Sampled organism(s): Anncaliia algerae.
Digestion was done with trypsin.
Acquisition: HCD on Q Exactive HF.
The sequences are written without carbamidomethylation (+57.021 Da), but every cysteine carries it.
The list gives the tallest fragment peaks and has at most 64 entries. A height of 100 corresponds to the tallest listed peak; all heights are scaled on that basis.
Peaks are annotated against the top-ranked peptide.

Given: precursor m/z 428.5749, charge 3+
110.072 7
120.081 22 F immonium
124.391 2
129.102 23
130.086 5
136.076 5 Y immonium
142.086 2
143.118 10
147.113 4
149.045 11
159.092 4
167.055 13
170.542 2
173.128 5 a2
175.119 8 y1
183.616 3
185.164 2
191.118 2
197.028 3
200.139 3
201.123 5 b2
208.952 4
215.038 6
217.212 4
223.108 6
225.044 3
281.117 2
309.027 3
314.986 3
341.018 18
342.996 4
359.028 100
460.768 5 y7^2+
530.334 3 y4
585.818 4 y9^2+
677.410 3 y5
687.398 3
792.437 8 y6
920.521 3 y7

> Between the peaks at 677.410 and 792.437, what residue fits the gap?
The residue mass of aspartate (D) is 115.027, which matches the gap of 115.027.

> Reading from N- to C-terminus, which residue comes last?
The residue is arginine (R).

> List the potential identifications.
LSYKDFLNKR
How sure: almost certain

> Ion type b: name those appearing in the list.
b2.

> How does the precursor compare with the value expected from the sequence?
theoretical_mz=428.5751; error=-0.4 ppm.

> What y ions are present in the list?
y1, y4, y5, y6, y7 and y9.